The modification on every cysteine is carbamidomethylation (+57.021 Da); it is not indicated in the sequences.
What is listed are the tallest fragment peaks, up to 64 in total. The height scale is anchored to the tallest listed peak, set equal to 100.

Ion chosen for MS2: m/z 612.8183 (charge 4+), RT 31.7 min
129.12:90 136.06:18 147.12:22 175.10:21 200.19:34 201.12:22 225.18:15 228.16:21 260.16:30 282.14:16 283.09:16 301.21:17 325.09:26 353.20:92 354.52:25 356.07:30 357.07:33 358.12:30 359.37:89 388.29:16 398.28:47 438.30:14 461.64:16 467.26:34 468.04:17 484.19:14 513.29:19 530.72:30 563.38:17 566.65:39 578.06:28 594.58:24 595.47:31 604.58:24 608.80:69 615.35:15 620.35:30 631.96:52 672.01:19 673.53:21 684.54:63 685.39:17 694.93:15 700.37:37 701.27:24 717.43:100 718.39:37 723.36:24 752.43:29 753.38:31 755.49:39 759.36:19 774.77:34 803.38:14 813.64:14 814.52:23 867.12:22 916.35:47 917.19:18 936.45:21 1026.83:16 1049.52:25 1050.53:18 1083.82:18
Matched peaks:
m/z 175.10: y(1) +R
m/z 563.38: y(4) +QFI
m/z 282.14: y(4)^2
m/z 620.35: y(5) +G
m/z 717.43: y(6) +P
m/z 359.37: y(6)^2
m/z 631.96: y(11)^2
m/z 700.37: y(12)^2 +H
m/z 916.35: y(16)^2
m/z 684.54: y(18)^3 +GY
m/z 1083.82: y(19)^2 +N[Deamidated]
m/z 755.49: y(20)^3 +P
m/z 398.28: b(4)
m/z 228.16: b(5)^2 +G
m/z 936.45: b(9)
m/z 1049.52: b(10) +L
m/z 694.93: b(13)^2 +HSD
m/z 438.30: b(5)-NH3
m/z 467.26: y(12)^3 or y(8)^2
m/z 136.06: immonium Y
m/z 718.39: y(6) iso1
m/z 1050.53: b(10) iso1
Candidate: KGPN[Deamidated]GYGFNLHSDKSKPGQFIR (confidence 0.75); or KGPNGYGFN[Deamidated]LHSDKSKPGQFIR (confidence 0.20)

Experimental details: Sampled organism(s): Sus scrofa domesticus. Experimental condition: strain: Duroc; material: seminal plasma extracellular vesicles; method: nano-LC C18, Orbitrap Fusion Lumos, positive mode, data-dependent acquisition. Enzyme used for proteolysis: trypsin. Peptides were fragmented with HCD. Fragment tolerance: 0.5 m/z.